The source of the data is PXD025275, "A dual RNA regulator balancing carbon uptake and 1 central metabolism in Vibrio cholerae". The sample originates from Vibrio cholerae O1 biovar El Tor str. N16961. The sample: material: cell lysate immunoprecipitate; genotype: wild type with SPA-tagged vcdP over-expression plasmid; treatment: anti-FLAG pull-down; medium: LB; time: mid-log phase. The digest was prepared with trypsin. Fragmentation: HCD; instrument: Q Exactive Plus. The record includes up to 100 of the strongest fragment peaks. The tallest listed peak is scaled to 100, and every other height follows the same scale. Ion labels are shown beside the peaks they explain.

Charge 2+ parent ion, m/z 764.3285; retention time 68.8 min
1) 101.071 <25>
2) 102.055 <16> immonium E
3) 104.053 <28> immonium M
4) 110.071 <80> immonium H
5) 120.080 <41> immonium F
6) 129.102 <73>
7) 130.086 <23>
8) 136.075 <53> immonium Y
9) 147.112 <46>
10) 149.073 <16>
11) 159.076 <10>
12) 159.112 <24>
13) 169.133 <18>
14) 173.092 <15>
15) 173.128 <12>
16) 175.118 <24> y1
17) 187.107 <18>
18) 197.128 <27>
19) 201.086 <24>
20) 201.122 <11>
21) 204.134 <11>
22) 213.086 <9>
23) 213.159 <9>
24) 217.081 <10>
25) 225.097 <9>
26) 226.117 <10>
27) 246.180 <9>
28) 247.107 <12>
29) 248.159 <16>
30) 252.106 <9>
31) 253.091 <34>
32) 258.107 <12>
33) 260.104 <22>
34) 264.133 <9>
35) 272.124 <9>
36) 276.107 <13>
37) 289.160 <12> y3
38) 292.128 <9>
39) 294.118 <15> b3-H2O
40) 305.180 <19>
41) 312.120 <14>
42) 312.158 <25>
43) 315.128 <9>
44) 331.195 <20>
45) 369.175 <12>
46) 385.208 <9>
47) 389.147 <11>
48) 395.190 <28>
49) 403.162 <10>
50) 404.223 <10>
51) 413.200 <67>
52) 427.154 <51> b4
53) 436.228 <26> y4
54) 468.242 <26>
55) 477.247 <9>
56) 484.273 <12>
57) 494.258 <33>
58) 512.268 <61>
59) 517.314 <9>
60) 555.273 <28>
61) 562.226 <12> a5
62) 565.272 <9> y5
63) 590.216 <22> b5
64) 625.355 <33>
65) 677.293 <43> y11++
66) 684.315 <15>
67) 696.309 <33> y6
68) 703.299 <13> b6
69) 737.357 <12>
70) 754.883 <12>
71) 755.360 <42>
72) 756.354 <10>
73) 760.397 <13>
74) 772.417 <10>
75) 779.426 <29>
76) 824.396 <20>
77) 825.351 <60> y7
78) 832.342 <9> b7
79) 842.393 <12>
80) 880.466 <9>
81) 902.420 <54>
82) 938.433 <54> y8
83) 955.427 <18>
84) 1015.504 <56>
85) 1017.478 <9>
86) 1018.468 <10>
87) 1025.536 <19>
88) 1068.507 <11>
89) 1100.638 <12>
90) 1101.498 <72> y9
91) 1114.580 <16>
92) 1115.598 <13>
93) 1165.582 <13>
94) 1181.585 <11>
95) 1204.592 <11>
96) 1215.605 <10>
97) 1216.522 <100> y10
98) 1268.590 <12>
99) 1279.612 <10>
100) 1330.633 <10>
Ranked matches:
#1 SSHDYLEMEFGGR (confidence 0.99)
PTMs: none
Molecular formula: C65H94N18O23S
Calculated monoisotopic mass: 1526.6460 Da
Mass error: -2.3 ppm
Share of listed intensity explained: 34%
Protein: Outer membrane protein OmpK (VC_2305, Q9KPR1)
Species: Vibrio cholerae
Neutral mass: 1526.642 Da
Order not shown by the fragments: none